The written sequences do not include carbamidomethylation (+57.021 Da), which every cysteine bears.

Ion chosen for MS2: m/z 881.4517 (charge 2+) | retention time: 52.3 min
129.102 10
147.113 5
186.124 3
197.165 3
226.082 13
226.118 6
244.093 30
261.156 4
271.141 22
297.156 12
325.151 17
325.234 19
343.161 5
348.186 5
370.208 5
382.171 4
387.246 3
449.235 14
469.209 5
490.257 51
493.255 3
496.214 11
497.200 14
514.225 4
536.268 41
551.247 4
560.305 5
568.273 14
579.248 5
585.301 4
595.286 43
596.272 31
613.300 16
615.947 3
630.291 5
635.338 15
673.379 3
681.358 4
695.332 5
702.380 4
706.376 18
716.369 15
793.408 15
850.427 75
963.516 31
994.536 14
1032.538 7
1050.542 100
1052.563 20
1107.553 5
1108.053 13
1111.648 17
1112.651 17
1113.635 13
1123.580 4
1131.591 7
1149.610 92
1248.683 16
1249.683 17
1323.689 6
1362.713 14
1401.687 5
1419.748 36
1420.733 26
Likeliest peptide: ENVGNVVSLGSAVSTSNK (99%)
Modifications: none; Bonds covered: 16 of 17; From protein: Zinc finger protein with KRAB and SCAN domains 2 (ZKSCAN2, Q63HK3); Residues: 260-277; Protein's organism: Homo sapiens
Assigned peaks: y1 = 147.113, y2 = 261.156, y3 = 348.186, y4 = 449.235, y5 = 536.268, y6 = 635.338, y7 = 706.376, y8 = 793.408, y9 = 850.427, y10 = 963.516, y11 = 1050.542, y12 = 1149.610, y13 = 1248.683, y14 = 1362.713, y15 = 1419.748, b2 = 244.093, b3 = 343.161, b5 = 514.225, b6 = 613.300, y1-H2O = 129.102, y11-H2O = 1032.538, y12-H2O = 1131.591, b2-H2O = 226.082, b3-H2O = 325.151, b4-H2O = 382.171, b5-H2O = 496.214, b5-NH3 = 497.200, b6-H2O = 595.286, b6-NH3 = 596.272, b7-NH3 = 695.332, a6 = 585.301, int NVG = 271.141, int VGNV = 370.208, y13+i = 1249.683

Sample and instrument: The sample was taken from Homo sapiens. Sample details: strain: U2OS; treatment: untreated; time: 0 h; extract: His10-SUMO-2 conjugate purification (denaturing). Protease used: trypsin. Dissociation method: HCD.